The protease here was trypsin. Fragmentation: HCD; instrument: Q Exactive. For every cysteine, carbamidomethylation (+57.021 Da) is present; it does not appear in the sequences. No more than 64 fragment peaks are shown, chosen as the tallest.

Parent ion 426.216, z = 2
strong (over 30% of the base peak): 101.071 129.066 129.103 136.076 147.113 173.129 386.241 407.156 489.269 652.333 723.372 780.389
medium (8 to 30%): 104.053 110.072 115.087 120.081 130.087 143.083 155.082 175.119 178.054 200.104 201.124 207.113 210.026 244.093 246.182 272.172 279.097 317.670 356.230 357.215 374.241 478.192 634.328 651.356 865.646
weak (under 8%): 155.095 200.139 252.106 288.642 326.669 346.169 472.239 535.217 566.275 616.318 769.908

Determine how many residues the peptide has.
8 residues.

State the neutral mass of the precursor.
850.417 Da, from (m/z − 1.00728) × 2.

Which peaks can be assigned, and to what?
| m/z | ion |
|---|---|
| 147.113 | y1 +K |
| 246.182 | y2 +V |
| 374.241 | y3 +Q |
| 489.269 | y4 +D |
| 652.333 | y5 +Y |
| 326.669 | y5(2+) |
| 723.372 | y6 +A |
| 780.389 | y7 +G |
| 129.066 | b2 +AG |
| 200.104 | b3 +A |
| 478.192 | b5 +YD |
| 129.103 | y1-18 |
| 130.087 | y1-17 |
| 356.230 | y3-18 |
| 357.215 | y3-17 |
| 472.239 | y4-17 |
| 634.328 | y5-18 |
| 101.071 | a2 |
| 244.093 | internal DQ |
| 279.097 | internal YD |
| 407.156 | internal YDQ |
| 136.076 | imm(Y) |

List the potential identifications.
AGAYDQVK, probability 0.99

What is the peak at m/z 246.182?
Peak m/z 246.182 -> y2: the last 2 residues (VK), charge 1+.

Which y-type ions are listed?
y1, y2, y3, y4, y5, y6 and y7.

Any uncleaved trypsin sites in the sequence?
No site was missed.

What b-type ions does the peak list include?
b2, b3 and b5.